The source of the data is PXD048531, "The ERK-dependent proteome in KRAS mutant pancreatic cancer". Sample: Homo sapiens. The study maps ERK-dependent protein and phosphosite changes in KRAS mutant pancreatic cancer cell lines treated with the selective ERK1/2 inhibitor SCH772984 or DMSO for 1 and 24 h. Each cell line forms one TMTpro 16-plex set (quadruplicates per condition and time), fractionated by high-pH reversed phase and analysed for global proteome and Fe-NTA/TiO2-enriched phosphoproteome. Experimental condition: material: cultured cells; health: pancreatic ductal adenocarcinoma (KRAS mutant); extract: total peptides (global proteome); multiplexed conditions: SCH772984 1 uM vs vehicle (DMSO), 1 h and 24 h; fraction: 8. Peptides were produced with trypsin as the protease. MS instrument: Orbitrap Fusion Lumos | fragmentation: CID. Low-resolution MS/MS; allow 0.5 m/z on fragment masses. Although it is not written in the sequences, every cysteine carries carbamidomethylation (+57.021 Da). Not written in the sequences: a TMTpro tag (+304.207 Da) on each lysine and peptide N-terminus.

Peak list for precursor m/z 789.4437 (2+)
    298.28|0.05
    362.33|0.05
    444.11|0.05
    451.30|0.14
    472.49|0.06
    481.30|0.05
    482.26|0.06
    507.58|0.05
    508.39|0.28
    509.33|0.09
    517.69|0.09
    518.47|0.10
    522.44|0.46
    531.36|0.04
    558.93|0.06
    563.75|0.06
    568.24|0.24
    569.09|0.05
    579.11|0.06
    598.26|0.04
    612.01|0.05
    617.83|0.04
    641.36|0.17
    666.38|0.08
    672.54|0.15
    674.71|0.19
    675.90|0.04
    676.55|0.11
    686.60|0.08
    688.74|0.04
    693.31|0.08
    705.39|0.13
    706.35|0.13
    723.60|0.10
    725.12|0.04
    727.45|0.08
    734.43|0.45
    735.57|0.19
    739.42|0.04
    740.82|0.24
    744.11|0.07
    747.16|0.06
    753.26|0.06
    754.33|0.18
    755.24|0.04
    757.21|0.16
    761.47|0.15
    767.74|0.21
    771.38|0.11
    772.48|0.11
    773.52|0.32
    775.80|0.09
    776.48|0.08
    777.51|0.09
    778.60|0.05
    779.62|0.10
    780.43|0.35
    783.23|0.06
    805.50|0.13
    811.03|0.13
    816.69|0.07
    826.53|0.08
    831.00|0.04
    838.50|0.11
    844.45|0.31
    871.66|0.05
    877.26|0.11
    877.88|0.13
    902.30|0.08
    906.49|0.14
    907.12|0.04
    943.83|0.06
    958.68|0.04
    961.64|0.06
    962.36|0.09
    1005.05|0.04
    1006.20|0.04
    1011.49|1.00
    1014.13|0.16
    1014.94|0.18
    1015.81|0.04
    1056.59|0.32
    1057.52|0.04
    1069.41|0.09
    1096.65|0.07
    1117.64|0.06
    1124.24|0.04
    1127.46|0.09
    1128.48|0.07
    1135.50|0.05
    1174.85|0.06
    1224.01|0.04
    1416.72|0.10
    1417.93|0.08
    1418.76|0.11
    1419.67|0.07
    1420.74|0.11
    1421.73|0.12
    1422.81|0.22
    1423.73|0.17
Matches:
1. GFYTAPDAK | near certain
Mods: only the fixed ones; Calculated mass: 1576.8746 Da; Precursor mass error: -1.1 ppm; Cleavages seen: 7 of 8; From protein: Krev interaction trapped protein 1 (KRIT1, O00522); Taxon: Homo sapiens; Order taken from the database: P6-D7
Fragment matches:
362.33 b1
451.30 y1
481.30 a2
509.33 b2
522.44 y2
672.54 b3
734.43 y4
735.57 y4 isotope
773.52 b4
780.43 prec-H2O²⁺
805.50 y5
826.53 b5-H2O
844.45 b5
906.49 y6
1056.59 b7
1057.52 b7 isotope
1127.46 b8
1128.48 b8 isotope